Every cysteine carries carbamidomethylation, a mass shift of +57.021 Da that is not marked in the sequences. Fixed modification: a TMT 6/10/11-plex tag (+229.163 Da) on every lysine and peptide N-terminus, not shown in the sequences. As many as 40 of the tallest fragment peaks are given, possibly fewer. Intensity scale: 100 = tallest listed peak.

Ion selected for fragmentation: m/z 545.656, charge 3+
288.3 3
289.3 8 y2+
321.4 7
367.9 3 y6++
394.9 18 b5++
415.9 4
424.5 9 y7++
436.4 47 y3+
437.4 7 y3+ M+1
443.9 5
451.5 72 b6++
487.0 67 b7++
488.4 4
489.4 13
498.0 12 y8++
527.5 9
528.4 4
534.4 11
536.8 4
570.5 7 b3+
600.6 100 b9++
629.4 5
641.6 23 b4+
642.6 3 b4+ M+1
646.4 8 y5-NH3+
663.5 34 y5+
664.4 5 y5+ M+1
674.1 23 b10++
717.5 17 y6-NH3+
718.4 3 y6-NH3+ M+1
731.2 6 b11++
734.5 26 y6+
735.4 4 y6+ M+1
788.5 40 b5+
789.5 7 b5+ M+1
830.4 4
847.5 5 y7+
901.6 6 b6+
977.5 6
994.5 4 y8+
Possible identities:
* LNLAFIANLFNR, secure
Modifications: only the fixed ones
Formula: C74[13C]4H124N19[15N]O18
Monoisotopic mass: 1633.9507 Da
Intensity explained: 88%
Source protein: Plastin-2 (LCP1, P13796)
Organism: Homo sapiens
Residues the ladder does not order: L1-L3, N8-L9

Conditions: The sample was prepared from Homo sapiens. Digestion was done with trypsin. Instrument and fragmentation method: Orbitrap Fusion Lumos, CID. Fragment tolerance: 0.5 m/z.